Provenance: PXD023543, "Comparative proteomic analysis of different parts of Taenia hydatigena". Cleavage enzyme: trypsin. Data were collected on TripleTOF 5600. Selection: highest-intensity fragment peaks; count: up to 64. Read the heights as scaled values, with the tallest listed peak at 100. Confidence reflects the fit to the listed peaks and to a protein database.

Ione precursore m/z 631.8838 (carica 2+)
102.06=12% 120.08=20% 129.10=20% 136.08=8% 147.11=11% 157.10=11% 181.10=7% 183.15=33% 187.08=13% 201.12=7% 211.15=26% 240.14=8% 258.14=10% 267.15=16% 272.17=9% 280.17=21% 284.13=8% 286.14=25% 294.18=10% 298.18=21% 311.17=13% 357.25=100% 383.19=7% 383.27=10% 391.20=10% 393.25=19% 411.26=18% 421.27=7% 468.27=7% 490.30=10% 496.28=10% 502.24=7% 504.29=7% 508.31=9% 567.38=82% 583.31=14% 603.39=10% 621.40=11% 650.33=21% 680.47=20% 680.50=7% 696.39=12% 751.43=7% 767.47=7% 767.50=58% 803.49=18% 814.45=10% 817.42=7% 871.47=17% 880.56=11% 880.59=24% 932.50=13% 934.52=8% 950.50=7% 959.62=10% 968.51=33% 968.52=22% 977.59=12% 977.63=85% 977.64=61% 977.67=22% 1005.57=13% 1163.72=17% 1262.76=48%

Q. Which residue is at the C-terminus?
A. Lysine, symbol K.

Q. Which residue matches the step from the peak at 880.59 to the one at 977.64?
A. The separation is 97.05, consistent with proline (P) at residue mass 97.05.

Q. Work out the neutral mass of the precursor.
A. Take the m/z, subtract 1.00728, multiply what remains by 2, and you get 1261.753 Da.

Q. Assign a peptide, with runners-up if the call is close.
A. VGEPLSIPIPIK (prob. 0.90)

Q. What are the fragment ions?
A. 129.10 a2, 147.11 y1, 157.10 b2, 183.15 int(PL-CO), 201.12 int(LS), 211.15 int(PL), 258.14 a3, 286.14 b3, 298.18 int(PLS), 357.25 y3, 383.19 b4, 411.26 int(PLSI), 496.28 b5, 567.38 y5, 583.31 b6, 621.40 int(PLSIPI), 680.47 y6, 696.39 b7, 767.50 y7, 880.59 y8, 959.62 y9-H2O, 977.64 y9, 1163.72 y11